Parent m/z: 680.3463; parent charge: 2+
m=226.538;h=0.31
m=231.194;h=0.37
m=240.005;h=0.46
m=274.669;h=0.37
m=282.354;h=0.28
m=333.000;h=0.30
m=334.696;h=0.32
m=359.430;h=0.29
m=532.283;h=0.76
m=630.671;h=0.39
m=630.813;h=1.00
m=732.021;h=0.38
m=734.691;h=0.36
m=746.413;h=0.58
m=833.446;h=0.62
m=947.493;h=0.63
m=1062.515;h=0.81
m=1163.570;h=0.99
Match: VPTDNSTLGQTAR - firm
Modified residues: none; Molecular formula: C55H94N18O22; Monoisotopic mass: 1358.6790 Da; Mass error: -0.7 ppm; Intensity explained: 59%; Backbone bonds with an ion: 7 of 12; From protein: Glutamate synthase [NADPH] large chain (gltB, Q8KFC6)
Fragment assignments:
y5	532.283
y12^2	630.813
y7	746.413
y8	833.446
y9	947.493
y10	1062.515
y11	1163.570

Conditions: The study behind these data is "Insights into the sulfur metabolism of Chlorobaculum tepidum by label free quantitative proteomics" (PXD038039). The biological material was derived from Chlorobaculum tepidum TLS. The sample: material: extracellular sulfur globules; time: 40 hours post incubation. Protease: trypsin. Fragment ions were generated by HCD.